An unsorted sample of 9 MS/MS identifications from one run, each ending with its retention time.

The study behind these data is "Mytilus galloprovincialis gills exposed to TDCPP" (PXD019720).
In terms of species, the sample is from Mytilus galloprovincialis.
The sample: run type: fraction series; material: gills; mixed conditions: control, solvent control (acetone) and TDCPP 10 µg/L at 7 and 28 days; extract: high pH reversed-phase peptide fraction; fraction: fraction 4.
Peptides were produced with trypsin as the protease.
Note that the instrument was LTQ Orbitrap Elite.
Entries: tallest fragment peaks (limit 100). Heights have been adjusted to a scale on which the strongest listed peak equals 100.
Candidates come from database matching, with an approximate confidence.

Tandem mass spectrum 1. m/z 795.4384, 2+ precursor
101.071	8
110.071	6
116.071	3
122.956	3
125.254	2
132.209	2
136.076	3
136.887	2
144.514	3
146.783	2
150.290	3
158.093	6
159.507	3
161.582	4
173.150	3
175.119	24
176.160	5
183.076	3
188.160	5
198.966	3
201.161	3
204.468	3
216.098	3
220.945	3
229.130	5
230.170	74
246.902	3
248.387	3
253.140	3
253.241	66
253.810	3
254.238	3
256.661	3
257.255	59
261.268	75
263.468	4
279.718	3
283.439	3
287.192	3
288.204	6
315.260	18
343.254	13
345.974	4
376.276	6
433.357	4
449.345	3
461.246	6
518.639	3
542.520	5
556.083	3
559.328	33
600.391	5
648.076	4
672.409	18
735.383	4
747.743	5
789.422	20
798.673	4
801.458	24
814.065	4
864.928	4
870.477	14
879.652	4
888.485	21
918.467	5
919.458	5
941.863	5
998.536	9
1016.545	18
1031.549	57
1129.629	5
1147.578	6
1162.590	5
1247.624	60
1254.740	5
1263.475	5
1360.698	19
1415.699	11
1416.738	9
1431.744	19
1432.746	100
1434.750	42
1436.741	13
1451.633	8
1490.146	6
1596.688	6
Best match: [TMT6plex]-ITDLESQLSQAR (prob. 0.99)
Identified fragments: imm Q 101.071, y(1)-NH3 158.093, y(1) 175.119, y(2)-NH3 229.130, intact tag 230.170, a(1) 315.260, b(1) 343.254, y(4) 461.246, b(3) 559.328, b(4) 672.409, y(7) 789.422, b(5) 801.458, b(6)-H2O 870.477, b(6) 888.485, y(8) 918.467, b(7)-H2O 998.536, b(7) 1016.545, y(9) 1031.549, b(8) 1129.629, y(11) 1247.624
RT: 137.4 min

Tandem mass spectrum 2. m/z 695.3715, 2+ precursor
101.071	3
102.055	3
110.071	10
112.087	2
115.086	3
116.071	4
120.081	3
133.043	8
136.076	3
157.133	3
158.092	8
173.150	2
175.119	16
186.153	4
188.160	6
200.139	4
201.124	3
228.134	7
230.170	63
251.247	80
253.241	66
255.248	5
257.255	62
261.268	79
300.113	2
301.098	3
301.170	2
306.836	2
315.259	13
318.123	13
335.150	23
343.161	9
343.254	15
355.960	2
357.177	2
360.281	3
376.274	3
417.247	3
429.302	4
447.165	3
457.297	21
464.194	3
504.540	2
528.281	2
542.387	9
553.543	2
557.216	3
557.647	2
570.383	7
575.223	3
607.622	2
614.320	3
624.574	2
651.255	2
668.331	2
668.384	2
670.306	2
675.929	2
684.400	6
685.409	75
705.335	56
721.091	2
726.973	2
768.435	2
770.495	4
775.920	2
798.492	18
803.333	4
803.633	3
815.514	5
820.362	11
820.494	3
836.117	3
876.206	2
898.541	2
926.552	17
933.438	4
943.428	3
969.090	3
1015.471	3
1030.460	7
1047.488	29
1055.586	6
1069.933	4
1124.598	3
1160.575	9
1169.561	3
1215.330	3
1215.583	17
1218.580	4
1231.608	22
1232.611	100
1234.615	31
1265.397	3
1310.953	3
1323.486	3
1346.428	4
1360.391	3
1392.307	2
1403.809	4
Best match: [TMT6plex]-LNIDLQEC[Carbamidomethyl]R (prob. 0.99)
Identified fragments: imm Q 101.071, imm E 102.055, imm R-NH3 112.087, imm C(cam) 133.043, y(1)-NH3 158.092, y(1) 175.119, intact tag 230.170, a(1) 315.259, y(2)-NH3 318.123, y(2) 335.150, int(NID) 343.161, b(1) 343.254, int(DLQ) 357.177, a(2) 429.302, y(3)-NH3 447.165, b(2) 457.297, y(3) 464.194, a(3) 542.387, b(3) 570.383, y(4)-NH3 575.223, b(4)-NH3 668.384, b(4) 685.409, y(5) 705.335, a(5) 770.495, b(5) 798.492, y(6)-NH3 803.333, y(6) 820.362, b(6) 926.552, y(7) 933.438, y(8)-NH3 1030.460, y(8) 1047.488, b(7) 1055.586
RT: 115.6 min

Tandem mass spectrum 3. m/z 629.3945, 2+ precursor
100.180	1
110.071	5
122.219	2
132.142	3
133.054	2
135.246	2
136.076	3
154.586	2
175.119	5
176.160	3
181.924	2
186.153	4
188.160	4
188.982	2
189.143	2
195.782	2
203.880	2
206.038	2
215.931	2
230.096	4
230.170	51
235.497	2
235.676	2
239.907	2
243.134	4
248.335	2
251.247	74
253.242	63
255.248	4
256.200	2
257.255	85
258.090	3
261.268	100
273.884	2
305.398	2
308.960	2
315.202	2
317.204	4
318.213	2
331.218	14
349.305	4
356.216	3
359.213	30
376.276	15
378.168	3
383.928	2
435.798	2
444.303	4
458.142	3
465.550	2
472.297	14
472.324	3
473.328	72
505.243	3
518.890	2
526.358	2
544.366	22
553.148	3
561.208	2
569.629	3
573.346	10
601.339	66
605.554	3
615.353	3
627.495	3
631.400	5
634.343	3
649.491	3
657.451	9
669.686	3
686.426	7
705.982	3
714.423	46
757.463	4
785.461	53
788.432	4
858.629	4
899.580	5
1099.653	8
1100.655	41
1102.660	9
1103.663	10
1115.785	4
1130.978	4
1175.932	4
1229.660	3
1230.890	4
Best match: [TMT6plex]-ELELAPK[TMT6plex] (prob. 0.99)
Identified fragments: intact tag 230.170, a(1) 331.218, int(LEL) 356.216, b(1) 359.213, y(1) 376.276, a(2) 444.303, b(2) 472.297, y(2) 473.328, y(3)-H2O 526.358, y(3) 544.366, a(3) 573.346, b(3) 601.339, y(4) 657.451, a(4) 686.426, b(4) 714.423, a(5) 757.463, b(5) 785.461, y(6) 899.580
RT: 107.9 min

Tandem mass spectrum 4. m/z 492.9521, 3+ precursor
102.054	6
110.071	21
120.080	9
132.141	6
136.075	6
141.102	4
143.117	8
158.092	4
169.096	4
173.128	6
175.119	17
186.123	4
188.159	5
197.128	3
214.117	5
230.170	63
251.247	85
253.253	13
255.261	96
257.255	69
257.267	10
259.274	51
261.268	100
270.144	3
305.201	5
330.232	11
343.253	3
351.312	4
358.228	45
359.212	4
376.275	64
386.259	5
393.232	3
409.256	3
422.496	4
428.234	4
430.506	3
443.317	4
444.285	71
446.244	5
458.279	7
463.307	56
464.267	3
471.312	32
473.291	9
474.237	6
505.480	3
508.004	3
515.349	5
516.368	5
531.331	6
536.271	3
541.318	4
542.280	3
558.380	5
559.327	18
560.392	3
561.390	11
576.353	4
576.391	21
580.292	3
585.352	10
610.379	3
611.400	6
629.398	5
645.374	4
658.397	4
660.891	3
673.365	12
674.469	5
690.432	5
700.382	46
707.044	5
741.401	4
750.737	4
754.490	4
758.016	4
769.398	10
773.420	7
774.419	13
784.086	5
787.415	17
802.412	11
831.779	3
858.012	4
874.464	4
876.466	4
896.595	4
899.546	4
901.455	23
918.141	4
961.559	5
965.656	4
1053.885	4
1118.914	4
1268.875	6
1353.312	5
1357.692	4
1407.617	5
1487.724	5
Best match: [TMT6plex]-QLNDSNLSK[TMT6plex] (prob. 0.99)
Identified fragments: intact tag 230.170, a(1) 330.232, b(1) 358.228, y(1) 376.275, a(2) 443.317, y(2) 463.307, b(2) 471.312, y(3)-H2O 558.380, y(3) 576.391, b(3) 585.352, y(4) 690.432, b(4) 700.382, b(5)-H2O 769.398, b(5) 787.415, b(6) 901.455
RT: 80.7 min

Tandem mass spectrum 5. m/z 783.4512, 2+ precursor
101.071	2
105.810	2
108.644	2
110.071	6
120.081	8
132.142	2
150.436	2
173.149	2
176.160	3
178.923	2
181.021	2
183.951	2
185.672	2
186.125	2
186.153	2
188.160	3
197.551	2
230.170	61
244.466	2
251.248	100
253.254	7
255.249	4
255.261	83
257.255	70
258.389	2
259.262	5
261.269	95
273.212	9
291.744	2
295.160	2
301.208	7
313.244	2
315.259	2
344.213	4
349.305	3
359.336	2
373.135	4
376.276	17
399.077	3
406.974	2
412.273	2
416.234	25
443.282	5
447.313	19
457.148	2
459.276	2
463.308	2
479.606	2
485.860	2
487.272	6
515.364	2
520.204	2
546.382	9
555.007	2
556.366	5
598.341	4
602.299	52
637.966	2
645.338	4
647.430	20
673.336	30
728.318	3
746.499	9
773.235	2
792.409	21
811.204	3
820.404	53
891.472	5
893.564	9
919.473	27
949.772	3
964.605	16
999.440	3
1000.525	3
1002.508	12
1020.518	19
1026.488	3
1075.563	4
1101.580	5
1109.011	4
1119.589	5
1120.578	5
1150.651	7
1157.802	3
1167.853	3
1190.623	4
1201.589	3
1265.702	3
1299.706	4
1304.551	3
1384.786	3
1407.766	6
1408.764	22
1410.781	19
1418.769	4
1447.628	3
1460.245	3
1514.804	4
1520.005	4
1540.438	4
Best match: [TMT6plex]-ADADAFVTVAK[TMT6plex] (prob. 0.99)
Identified fragments: imm F 120.081, intact tag 230.170, a(1) 273.212, b(1) 301.208, int(DADA) 373.135, y(1) 376.276, b(2) 416.234, y(2) 447.313, a(3) 459.276, b(3) 487.272, y(3) 546.382, b(4) 602.299, a(5) 645.338, y(4) 647.430, b(5) 673.336, y(5) 746.499, a(6) 792.409, b(6) 820.404, y(6) 893.564, b(7) 919.473, y(7) 964.605, b(8)-H2O 1002.508, b(8) 1020.518, b(9)-H2O 1101.580, b(9) 1119.589, b(10) 1190.623, y(10) 1265.702
RT: 126.6 min

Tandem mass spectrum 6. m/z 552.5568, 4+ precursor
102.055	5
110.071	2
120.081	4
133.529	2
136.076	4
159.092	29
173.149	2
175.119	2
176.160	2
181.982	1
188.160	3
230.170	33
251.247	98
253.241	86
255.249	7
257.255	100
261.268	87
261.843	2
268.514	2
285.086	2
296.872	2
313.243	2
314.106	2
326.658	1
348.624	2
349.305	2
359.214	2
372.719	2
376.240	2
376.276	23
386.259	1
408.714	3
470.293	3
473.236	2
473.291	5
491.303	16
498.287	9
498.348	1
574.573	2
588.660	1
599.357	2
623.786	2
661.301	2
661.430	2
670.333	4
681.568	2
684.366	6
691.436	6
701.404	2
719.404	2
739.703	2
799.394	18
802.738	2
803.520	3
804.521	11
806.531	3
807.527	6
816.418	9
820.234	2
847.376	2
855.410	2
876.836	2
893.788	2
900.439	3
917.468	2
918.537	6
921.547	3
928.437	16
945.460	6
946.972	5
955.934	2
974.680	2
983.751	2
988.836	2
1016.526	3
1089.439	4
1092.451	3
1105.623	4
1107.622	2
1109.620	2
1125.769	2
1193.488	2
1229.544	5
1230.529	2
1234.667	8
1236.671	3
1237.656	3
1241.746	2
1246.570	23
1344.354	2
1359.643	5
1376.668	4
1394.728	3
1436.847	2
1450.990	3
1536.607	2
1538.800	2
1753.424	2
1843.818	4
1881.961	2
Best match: [TMT6plex]-ERWDEWDLK[TMT6plex]DK[TMT6plex] (prob. 0.99)
Identified fragments: imm E 102.055, imm W 159.092, intact tag 230.170, b(1) 359.214, y(1) 376.276, b(4) 2+ 408.714, b(5) 2+ 473.236, y(2)-H2O 473.291, y(2) 491.303, b(2)-NH3 498.287, b(7) 2+ 623.786, b(3)-NH3 684.366, b(3) 701.404, b(4)-NH3 799.394, b(4) 816.418, a(5) 917.468, b(5)-NH3 928.437, b(5) 945.460, b(7)-NH3 1229.544, b(7) 1246.570, b(8) 1359.643
RT: 121.6 min

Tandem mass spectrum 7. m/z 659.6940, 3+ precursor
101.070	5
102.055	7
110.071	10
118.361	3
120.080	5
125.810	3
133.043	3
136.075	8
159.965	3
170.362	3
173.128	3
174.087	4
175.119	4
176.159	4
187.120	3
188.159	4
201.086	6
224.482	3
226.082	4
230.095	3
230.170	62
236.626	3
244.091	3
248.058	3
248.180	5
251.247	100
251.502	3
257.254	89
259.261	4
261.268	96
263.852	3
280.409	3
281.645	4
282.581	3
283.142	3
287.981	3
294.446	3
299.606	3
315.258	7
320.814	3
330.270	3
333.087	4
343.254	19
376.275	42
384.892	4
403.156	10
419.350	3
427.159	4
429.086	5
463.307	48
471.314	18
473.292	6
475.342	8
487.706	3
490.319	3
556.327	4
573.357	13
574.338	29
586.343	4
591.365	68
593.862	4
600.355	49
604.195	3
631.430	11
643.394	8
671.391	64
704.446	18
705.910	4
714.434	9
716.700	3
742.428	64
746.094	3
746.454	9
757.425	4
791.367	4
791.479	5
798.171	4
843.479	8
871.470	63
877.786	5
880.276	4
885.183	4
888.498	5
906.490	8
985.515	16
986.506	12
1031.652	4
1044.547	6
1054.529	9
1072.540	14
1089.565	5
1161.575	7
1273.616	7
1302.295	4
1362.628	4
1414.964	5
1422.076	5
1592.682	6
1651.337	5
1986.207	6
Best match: [TMT6plex]-LQEAAENSNSIQSK[TMT6plex] (prob. 0.99)
Identified fragments: imm Q 101.070, imm E 102.055, int(EA) 201.086, int(EN-H2O) 226.082, intact tag 230.170, int(EN) 244.091, a(1) 315.258, b(1) 343.254, y(1) 376.275, int(NSNS) 403.156, y(2) 463.307, b(2) 471.314, y(3)-H2O 573.357, y(3)-NH3 574.338, y(3) 591.365, b(3) 600.355, a(4) 643.394, b(4) 671.391, y(4) 704.446, a(5) 714.434, b(5) 742.428, y(5) 791.479, a(6) 843.479, b(6) 871.470, y(6)-NH3 888.498, b(7) 985.515, a(8) 1044.547, b(8)-H2O 1054.529, b(8) 1072.540, y(8)-NH3 1089.565, b(10) 1273.616
RT: 89.8 min

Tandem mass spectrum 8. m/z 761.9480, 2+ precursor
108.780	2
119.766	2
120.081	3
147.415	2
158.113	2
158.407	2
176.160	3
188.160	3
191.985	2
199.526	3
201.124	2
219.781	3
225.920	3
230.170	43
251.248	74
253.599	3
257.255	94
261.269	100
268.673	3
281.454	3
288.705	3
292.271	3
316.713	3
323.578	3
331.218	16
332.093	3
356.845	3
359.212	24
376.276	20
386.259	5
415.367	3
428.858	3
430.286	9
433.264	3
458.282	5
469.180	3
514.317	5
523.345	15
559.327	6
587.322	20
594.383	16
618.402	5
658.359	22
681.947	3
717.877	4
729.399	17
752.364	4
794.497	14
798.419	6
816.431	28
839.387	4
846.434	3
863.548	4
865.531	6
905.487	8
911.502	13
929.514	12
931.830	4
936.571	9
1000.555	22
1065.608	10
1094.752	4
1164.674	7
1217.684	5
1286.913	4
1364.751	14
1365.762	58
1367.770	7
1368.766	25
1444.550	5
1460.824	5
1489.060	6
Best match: [TMT6plex]-EVEAASLAFK[TMT6plex] (prob. 0.99)
Identified fragments: imm F 120.081, intact tag 230.170, a(1) 331.218, b(1) 359.212, y(1) 376.276, a(2) 430.286, y(6) 2+ 433.264, b(2) 458.282, y(2) 523.345, a(3) 559.327, b(3) 587.322, y(3) 594.383, b(4) 658.359, b(5) 729.399, y(5) 794.497, b(6)-H2O 798.419, b(6) 816.431, y(6) 865.531, b(7)-H2O 911.502, b(7) 929.514, y(7) 936.571, b(8) 1000.555, y(8) 1065.608, y(9) 1164.674
RT: 129.9 min

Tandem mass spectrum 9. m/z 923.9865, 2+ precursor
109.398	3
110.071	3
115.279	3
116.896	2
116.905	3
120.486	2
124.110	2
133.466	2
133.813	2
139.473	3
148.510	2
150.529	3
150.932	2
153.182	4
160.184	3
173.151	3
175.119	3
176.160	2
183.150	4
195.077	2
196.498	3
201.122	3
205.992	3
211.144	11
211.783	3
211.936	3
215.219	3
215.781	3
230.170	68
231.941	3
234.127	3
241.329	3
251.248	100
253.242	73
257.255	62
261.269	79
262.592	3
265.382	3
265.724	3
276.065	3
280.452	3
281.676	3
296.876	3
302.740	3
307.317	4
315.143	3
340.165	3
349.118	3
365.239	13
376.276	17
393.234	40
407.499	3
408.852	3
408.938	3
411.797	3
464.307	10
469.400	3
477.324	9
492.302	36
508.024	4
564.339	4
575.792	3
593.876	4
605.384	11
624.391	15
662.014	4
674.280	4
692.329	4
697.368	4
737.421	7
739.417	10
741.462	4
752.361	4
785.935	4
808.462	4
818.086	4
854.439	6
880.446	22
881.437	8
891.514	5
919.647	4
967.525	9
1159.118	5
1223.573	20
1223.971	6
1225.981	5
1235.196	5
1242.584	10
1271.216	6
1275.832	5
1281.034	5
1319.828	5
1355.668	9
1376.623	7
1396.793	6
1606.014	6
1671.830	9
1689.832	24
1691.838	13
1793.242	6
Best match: [TMT6plex]-YVIC[Carbamidomethyl]DLDDFTK[TMT6plex] (prob. 0.99)
Identified fragments: intact tag 230.170, a(1) 365.239, y(1) 376.276, b(1) 393.234, a(2) 464.307, y(2) 477.324, b(2) 492.302, b(3) 605.384, y(3) 624.391, y(4) 739.417, y(5) 854.439, b(5) 880.446, y(6) 967.525, b(8) 1223.573, y(8) 1242.584, y(9) 1355.668
RT: 169.6 min